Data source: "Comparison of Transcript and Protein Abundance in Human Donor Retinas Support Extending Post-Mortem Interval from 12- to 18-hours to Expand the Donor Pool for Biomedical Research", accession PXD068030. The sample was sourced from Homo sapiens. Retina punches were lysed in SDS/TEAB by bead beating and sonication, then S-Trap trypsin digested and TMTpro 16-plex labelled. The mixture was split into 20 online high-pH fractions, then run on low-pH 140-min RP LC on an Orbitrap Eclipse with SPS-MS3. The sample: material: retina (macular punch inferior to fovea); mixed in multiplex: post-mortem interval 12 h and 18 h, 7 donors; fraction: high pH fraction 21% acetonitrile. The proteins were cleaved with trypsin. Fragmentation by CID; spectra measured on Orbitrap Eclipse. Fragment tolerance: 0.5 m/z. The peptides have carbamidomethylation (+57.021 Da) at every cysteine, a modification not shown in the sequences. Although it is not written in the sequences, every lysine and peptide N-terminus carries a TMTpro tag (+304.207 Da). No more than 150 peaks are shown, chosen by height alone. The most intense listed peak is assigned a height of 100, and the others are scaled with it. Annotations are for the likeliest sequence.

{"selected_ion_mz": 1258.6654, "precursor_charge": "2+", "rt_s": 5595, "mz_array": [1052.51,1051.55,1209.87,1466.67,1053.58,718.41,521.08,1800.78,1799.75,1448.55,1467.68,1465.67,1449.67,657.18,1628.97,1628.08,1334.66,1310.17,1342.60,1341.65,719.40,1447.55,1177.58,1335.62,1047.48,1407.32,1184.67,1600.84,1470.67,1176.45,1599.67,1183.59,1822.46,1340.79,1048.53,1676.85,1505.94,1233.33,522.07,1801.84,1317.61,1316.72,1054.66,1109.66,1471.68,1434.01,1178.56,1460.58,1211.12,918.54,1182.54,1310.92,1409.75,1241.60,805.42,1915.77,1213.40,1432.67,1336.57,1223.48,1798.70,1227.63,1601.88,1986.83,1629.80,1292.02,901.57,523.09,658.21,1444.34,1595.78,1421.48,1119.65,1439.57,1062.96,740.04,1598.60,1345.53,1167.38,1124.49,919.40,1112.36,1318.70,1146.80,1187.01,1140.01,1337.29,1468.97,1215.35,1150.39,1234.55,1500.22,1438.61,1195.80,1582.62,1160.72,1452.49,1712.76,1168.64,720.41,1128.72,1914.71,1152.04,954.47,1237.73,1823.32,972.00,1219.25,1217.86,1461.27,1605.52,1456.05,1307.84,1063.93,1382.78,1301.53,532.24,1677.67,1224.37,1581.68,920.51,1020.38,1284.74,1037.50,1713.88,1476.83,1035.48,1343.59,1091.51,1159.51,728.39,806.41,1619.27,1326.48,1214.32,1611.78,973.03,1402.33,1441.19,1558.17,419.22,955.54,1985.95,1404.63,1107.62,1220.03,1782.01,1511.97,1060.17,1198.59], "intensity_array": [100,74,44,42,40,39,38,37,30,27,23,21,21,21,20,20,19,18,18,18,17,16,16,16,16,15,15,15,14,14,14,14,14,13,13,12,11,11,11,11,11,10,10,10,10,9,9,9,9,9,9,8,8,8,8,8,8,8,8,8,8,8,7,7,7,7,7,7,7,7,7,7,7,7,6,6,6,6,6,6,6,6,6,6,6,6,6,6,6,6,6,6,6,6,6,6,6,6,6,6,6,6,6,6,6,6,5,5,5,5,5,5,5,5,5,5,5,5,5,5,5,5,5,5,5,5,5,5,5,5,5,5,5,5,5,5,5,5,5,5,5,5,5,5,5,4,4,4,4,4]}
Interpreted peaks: 728.39 y6; 954.47 y8; 1051.55 y9; 1182.54 y10; 1340.79 y12; 419.22 b1; 532.24 b2; 718.41 b4; 805.42 b5; 918.54 b6; 1047.48 b7; 1176.45 b8; 1334.66 b10; 1465.67 b11; 901.57 b6-17; 1159.51 b8-17; 1316.72 b10-18; 1317.61 b10-17; 1448.55 b11-17; 719.40 b4 isotope; 806.41 b5 isotope; 919.40 b6 isotope; 1048.53 b7 isotope; 1318.70 b10-17 isotope; 1335.62 b10 isotope; 1449.67 b11-17 isotope
Match: NLADSIEEGTMPPELVEVIR
P(correct): 90%
Close rivals: none close
Calculated monoisotopic mass: 2515.3164 Da
Backbone bonds with an ion: 11 of 19
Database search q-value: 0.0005
Neutral mass: 2515.316 Da